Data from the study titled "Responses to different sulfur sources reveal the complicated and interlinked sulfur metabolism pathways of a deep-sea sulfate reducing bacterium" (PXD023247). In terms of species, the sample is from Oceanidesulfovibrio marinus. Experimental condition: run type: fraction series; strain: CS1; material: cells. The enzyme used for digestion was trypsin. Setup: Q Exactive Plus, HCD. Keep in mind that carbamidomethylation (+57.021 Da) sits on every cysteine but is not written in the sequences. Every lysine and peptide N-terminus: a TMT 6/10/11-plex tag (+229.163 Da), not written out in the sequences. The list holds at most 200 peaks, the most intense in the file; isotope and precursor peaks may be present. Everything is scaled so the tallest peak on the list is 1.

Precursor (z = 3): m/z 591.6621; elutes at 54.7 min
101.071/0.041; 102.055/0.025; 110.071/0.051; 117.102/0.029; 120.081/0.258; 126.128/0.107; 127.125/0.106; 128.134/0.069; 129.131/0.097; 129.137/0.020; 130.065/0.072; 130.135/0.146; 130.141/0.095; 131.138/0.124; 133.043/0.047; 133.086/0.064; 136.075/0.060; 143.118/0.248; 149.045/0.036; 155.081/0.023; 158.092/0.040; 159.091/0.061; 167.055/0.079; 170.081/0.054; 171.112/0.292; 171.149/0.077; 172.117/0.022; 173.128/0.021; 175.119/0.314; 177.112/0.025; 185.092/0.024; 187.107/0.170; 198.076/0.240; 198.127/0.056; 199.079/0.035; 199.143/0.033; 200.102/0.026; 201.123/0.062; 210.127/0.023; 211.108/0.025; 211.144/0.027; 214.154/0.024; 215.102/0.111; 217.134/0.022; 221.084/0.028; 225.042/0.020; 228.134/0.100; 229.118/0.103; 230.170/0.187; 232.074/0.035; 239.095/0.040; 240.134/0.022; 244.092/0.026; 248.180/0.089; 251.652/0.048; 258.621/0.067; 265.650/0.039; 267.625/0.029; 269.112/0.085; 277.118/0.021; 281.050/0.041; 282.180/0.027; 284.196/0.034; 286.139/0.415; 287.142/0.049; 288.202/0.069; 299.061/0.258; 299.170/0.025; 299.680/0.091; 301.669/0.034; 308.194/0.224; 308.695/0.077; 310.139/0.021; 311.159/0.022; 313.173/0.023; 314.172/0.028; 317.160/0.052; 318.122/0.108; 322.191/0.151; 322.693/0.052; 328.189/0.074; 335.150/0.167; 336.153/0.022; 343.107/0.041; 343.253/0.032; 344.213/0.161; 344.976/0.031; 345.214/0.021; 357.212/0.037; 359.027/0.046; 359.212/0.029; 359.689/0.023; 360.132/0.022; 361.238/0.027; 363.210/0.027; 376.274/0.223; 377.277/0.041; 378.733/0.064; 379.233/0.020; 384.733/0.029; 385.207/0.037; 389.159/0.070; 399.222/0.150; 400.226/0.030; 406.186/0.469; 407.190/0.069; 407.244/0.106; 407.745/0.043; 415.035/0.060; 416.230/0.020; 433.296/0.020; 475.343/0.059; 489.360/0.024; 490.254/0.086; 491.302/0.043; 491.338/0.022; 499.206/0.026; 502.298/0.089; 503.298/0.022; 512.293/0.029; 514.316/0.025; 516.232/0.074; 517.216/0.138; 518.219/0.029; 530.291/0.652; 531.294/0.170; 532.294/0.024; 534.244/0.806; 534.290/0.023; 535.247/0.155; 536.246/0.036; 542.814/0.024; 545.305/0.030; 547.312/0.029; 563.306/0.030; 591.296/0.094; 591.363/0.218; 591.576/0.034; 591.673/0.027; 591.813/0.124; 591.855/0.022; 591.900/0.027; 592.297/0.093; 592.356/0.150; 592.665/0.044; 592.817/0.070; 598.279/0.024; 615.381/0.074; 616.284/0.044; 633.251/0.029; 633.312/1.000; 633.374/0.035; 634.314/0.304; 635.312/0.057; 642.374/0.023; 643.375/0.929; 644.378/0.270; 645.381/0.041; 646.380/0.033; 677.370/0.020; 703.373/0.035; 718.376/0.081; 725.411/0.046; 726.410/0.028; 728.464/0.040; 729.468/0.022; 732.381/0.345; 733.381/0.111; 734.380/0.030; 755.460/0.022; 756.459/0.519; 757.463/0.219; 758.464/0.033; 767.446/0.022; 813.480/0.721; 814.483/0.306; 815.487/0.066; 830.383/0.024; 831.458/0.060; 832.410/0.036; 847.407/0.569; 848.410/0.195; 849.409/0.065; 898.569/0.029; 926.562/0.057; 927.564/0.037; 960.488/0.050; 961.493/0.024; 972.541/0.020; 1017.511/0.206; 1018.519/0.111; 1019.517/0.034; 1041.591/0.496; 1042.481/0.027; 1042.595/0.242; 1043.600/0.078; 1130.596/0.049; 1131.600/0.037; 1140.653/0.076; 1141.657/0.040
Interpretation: NWLLGLDVVQACR, 99%
Modified residues: only the fixed ones
Monoisotopic mass: 1771.9606 Da
Explained intensity: 72%
Bond coverage: 12 of 12
Protein's organism: Oceanidesulfovibrio marinus
Measured neutral mass: 1771.964 Da
Stretches of unproven order: none
Assigned peaks:
m/z 101.071: imm. Q
m/z 126.128: reporter ion
m/z 127.125: reporter ion
m/z 128.134: reporter ion
m/z 129.131: reporter ion
m/z 129.137: reporter ion
m/z 130.135: reporter ion
m/z 130.141: reporter ion
m/z 131.138: reporter ion
m/z 133.043: imm. C(cam)
m/z 143.118: internal LG-CO
m/z 158.092: y1-NH3
m/z 159.091: imm. W
m/z 171.112: internal LG
m/z 171.149: internal VV-CO
m/z 172.117: internal LG M+1
m/z 175.119: y1
m/z 187.107: internal DV-CO
m/z 199.143: internal VV
m/z 200.102: internal QA
m/z 201.123: internal LD-CO
m/z 215.102: internal DV
m/z 228.134: internal VQ
m/z 229.118: internal LD
m/z 230.170: whole tag
m/z 232.074: internal AC
m/z 267.625: y4^2
m/z 284.196: internal LLG
m/z 286.139: internal GLD
m/z 287.142: internal GLD M+1
m/z 299.170: internal VQA
m/z 314.172: internal DVV
m/z 317.160: y5^2
m/z 318.122: y2-NH3
m/z 335.150: y2
m/z 336.153: y2 M+1
m/z 344.213: b1
m/z 345.214: b1 M+1
m/z 360.132: internal QAC
m/z 385.207: internal GLDV
m/z 389.159: y3-NH3
m/z 399.222: internal LGLD
m/z 400.226: internal LGLD M+1
m/z 406.186: y3
m/z 407.190: y3 M+1
m/z 502.298: a2
m/z 503.298: a2 M+1
m/z 516.232: y4-H2O
m/z 517.216: y4-NH3
m/z 518.219: y4-NH3 M+1
m/z 530.291: b2
m/z 531.294: b2 M+1
m/z 532.294: b2 M+2
m/z 534.244: y4
m/z 535.247: y4 M+1
m/z 536.246: y4 M+2
m/z 615.381: a3
m/z 616.284: y5-NH3
m/z 633.312: y5
m/z 634.314: y5 M+1
m/z 635.312: y5 M+2
m/z 643.375: b3
m/z 644.378: b3 M+1
m/z 645.381: b3 M+2
m/z 646.380: b3 M+3
m/z 728.464: a4
m/z 729.468: a4 M+1
m/z 732.381: y6
m/z 733.381: y6 M+1
m/z 734.380: y6 M+2
m/z 756.459: b4
m/z 757.463: b4 M+1
m/z 758.464: b4 M+2
m/z 813.480: b5
m/z 814.483: b5 M+1
m/z 815.487: b5 M+2
m/z 830.383: y7-NH3
m/z 847.407: y7
m/z 848.410: y7 M+1
m/z 849.409: y7 M+2
m/z 898.569: a6
m/z 926.562: b6
m/z 927.564: b6 M+1
m/z 960.488: y8
m/z 961.493: y8 M+1
m/z 1017.511: y9
m/z 1018.519: y9 M+1
m/z 1019.517: y9 M+2
m/z 1041.591: b7
m/z 1042.595: b7 M+1
m/z 1043.600: b7 M+2
m/z 1130.596: y10
m/z 1131.600: y10 M+1
m/z 1140.653: b8
m/z 1141.657: b8 M+1
Likely interfering peptide: MNTAALLESALEGAR (3+), giving y5 545.305, y7 703.373, b5 718.376, b6 831.458, y8 832.410